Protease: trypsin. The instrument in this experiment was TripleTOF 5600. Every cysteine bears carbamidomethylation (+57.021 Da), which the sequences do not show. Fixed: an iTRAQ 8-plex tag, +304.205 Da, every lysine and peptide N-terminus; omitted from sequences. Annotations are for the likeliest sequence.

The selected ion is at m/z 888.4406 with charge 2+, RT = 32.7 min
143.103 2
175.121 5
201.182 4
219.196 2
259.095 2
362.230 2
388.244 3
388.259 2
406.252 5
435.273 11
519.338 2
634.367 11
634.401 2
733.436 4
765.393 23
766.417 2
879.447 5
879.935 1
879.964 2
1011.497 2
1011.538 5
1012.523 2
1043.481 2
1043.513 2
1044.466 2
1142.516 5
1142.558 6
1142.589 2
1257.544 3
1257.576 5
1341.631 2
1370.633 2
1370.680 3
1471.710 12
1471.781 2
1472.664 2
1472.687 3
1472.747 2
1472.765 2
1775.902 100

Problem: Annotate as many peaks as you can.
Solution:
* 175.121 = y1
* 435.273 = y3
* 765.393 = y7
* 1043.481 = y9
* 1142.558 = y10
* 1257.576 = y11
* 1370.680 = y12
* 406.252 = b1
* 519.338 = b2
* 634.367 = b3
* 733.436 = b4
* 1011.538 = b6
* 1341.631 = b10
* 879.447 = parent-H2O(2+)
* 879.935 = parent-NH3(2+)
* 1775.902 = parent
* 879.964 = parent-H2O(2+) isotope

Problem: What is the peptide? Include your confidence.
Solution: TLDVYDGTGDFLR
Certainty: 99%

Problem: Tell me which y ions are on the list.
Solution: y1, y3, y7, y9, y10, y11 and y12.

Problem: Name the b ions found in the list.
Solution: b1, b2, b3, b4, b6 and b10.

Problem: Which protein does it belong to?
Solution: Peptidase M16C associated domain-containing protein (Ahy_A09g044769, A0A445BKQ6), residues 971 to 983 (not unique: other genes encoding it, 1).

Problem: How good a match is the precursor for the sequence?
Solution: Expected m/z 888.4595; deviation -21.3 ppm.